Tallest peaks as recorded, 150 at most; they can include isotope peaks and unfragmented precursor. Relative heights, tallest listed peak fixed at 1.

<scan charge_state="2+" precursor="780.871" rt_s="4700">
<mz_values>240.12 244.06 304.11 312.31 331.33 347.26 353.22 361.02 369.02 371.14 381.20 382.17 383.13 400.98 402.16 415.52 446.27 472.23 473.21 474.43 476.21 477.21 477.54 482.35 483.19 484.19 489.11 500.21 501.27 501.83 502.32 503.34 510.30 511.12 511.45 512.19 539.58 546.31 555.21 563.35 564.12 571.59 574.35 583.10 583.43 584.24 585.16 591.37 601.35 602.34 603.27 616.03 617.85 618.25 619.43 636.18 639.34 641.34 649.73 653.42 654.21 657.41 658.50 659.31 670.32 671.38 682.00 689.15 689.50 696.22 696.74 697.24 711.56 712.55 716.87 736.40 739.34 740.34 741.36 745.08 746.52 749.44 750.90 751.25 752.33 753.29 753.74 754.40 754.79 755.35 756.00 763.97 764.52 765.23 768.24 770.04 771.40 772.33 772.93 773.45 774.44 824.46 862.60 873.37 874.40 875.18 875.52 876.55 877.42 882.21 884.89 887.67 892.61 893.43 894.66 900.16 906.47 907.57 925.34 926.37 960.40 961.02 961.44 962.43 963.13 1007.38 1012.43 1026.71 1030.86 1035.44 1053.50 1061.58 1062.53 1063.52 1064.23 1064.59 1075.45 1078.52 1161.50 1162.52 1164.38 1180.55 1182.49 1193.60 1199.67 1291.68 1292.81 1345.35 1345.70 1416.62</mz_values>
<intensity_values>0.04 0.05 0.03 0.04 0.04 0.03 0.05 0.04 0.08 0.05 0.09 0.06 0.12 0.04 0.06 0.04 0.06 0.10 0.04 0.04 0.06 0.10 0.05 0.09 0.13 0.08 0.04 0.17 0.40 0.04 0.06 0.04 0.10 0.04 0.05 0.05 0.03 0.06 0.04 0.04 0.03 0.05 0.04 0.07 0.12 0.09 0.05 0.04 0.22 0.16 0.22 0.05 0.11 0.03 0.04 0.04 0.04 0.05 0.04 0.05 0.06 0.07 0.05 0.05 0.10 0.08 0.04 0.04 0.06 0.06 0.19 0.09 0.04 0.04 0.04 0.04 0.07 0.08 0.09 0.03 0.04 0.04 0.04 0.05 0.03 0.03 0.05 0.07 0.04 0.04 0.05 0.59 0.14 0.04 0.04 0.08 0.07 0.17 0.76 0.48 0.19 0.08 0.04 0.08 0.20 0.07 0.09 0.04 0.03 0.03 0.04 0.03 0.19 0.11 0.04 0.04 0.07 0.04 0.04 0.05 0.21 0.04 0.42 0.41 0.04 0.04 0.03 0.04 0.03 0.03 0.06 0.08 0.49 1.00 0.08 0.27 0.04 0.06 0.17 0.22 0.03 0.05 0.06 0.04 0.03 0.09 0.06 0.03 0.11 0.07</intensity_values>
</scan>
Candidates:
1) GITEVTSTDFEYAK 0.90
Mods: none; Calculated monoisotopic mass: 1559.7355 Da; Stretches of unproven order: G1-V5, Y12-K14
Matched peaks: a3 = 244.06, y3 = 381.20, b4-H2O = 383.13, a5 = 472.23, b5-H2O = 482.35, b5 = 500.21, y4 = 510.30, y4 iso1 = 511.12, b6-H2O = 583.43, b6 = 601.35, y5-H2O = 639.34, y5 = 657.41, b7-H2O = 670.32, b8-H2O = 771.40, y6 = 772.33, y7 = 873.37, y8 = 960.40, y9 = 1061.58, b11-H2O = 1162.52, b11 = 1180.55

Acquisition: Sample from Prymnesium parvum. Conditions of this sample: strain: 12B1; material: lyophilized cell pellet; extract: tryptic peptides (urea/SDS lysate). Proteolysis: trypsin. Fragmentation: CID; instrument: Orbitrap Fusion. The fragment scans are low resolution (about ±0.5 m/z).